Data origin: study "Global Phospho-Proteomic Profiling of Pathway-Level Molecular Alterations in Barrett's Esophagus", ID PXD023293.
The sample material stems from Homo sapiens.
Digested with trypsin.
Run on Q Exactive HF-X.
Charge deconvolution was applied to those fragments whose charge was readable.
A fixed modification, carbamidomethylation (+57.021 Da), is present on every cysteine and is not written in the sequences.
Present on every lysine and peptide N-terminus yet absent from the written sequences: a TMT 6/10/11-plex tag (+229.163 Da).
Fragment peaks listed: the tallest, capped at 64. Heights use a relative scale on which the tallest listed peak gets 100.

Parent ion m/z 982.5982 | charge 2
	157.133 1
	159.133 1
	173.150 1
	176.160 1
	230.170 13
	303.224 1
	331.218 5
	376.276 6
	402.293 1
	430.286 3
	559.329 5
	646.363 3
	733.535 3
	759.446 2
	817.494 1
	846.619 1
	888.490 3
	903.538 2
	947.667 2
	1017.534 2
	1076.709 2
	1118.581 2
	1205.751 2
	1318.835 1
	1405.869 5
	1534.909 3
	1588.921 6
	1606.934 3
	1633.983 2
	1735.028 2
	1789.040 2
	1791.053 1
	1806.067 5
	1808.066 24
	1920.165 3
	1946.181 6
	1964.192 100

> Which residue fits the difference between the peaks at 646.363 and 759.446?
The spacing of 113.083 matches leucine or isoleucine (L/I), whose residue mass is 113.084.

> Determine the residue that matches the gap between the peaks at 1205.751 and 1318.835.
The distance between the peaks is 113.084, which fits the residue mass of leucine or isoleucine (L/I), 113.084.

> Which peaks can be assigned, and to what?
376.276 (y(1) +K), 733.535 (y(2) +K), 846.619 (y(3) +L), 947.667 (y(4) +T), 1076.709 (y(5) +E), 1205.751 (y(6) +E), 1318.835 (y(7) +L), 1405.869 (y(8) +S), 1534.909 (y(9) +E), 1633.983 (y(10) +V), 817.494 (y(10)^2+), 331.218 (b(1) +T), 430.286 (b(2) +V), 559.329 (b(3) +E), 646.363 (b(4) +S), 759.446 (b(5) +L), 888.490 (b(6) +E), 1017.534 (b(7) +E), 1118.581 (b(8) +T), 1588.921 (b(10) +LK), 303.224 (a(1)), 402.293 (a(2)), 1964.192 (precursor), 230.170 (tag ion)

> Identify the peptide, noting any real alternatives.
TVESLEETLKK (confidence 99%)

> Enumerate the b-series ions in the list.
b1, b2, b3, b4, b5, b6, b7, b8 and b10.

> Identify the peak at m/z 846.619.
Peak m/z 846.619 -> y(3): the last 3 residues (LKK), charge 1+.

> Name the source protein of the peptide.
Prostaglandin reductase 1 (PTGR1, Q14914), residues 195 to 205.

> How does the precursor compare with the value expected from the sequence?
That is an error of +0.4 ppm, since the calculated m/z is 982.5978.